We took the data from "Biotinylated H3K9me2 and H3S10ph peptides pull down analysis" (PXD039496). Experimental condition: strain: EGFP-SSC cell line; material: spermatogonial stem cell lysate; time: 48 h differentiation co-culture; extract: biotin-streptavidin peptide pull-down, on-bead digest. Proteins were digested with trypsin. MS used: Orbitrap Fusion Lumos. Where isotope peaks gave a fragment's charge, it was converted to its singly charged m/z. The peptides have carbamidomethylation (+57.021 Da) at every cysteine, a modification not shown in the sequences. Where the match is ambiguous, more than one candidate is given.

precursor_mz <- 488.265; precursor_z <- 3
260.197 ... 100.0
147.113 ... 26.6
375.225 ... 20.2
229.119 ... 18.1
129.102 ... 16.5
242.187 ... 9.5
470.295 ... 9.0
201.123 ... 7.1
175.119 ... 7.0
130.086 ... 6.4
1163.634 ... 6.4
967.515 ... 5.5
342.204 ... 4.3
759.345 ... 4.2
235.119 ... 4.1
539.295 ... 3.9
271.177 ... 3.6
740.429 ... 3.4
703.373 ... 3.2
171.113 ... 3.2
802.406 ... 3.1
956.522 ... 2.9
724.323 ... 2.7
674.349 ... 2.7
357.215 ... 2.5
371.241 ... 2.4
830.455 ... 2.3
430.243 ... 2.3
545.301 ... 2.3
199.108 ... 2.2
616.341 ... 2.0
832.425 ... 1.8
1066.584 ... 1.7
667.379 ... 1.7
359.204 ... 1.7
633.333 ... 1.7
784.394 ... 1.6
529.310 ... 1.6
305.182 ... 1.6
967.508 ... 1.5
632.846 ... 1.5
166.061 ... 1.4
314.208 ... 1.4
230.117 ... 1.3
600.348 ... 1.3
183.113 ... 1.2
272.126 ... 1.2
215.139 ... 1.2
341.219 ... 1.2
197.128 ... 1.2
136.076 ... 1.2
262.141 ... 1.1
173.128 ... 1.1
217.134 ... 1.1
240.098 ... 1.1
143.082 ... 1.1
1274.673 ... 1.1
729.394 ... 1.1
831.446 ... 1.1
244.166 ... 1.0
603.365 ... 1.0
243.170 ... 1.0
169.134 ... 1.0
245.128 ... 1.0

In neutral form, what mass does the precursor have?
First m/z − 1.00728, then × 3: 1461.773 Da.

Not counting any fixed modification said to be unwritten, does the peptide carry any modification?
No modification to report.

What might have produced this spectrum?
TPTPVHYKPHGTK (very high)

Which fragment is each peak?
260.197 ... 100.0 [?]
147.113 ... 26.6 [y1]
375.225 ... 20.2 [?]
229.119 ... 18.1 [?]
129.102 ... 16.5 [y1-H2O]
242.187 ... 9.5 [?]
470.295 ... 9.0 [?]
201.123 ... 7.1 [?]
175.119 ... 7.0 [?]
130.086 ... 6.4 [y1-NH3]
1163.634 ... 6.4 [y10]
967.515 ... 5.5 [?]
342.204 ... 4.3 [?]
759.345 ... 4.2 [?]
235.119 ... 4.1 [?]
539.295 ... 3.9 [y5]
271.177 ... 3.6 [?]
740.429 ... 3.4 [?]
703.373 ... 3.2 [?]
171.113 ... 3.2 [a2]
802.406 ... 3.1 [?]
956.522 ... 2.9 [?]
724.323 ... 2.7 [?]
674.349 ... 2.7 [?]
357.215 ... 2.5 [?]
371.241 ... 2.4 [?]
830.455 ... 2.3 [y7]
430.243 ... 2.3 [?]
545.301 ... 2.3 [?]
199.108 ... 2.2 [b2]
616.341 ... 2.0 [?]
832.425 ... 1.8 [?]
1066.584 ... 1.7 [y9]
667.379 ... 1.7 [y6]
359.204 ... 1.7 [?]
633.333 ... 1.7 [b6]
784.394 ... 1.6 [?]
529.310 ... 1.6 [?]
305.182 ... 1.6 [y3]
967.508 ... 1.5 [y8]
632.846 ... 1.5 [y11^2+]
166.061 ... 1.4 [?]
314.208 ... 1.4 [?]
230.117 ... 1.3 [?]
600.348 ... 1.3 [?]
183.113 ... 1.2 [?]
272.126 ... 1.2 [?]
215.139 ... 1.2 [?]
341.219 ... 1.2 [?]
197.128 ... 1.2 [?]
136.076 ... 1.2 [imm Y]
262.141 ... 1.1 [?]
173.128 ... 1.1 [?]
217.134 ... 1.1 [?]
240.098 ... 1.1 [?]
143.082 ... 1.1 [?]
1274.673 ... 1.1 [?]
729.394 ... 1.1 [?]
831.446 ... 1.1 [?]
244.166 ... 1.0 [?]
603.365 ... 1.0 [?]
243.170 ... 1.0 [?]
169.134 ... 1.0 [?]
245.128 ... 1.0 [?]

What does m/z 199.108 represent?
The ion b2 gives the peak at m/z 199.108; it corresponds to the first 2 residues (TP), charge 1+.

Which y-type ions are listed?
y1, y3, y5, y6, y7, y8, y9, y10 and y11.

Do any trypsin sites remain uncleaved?
Count: 0.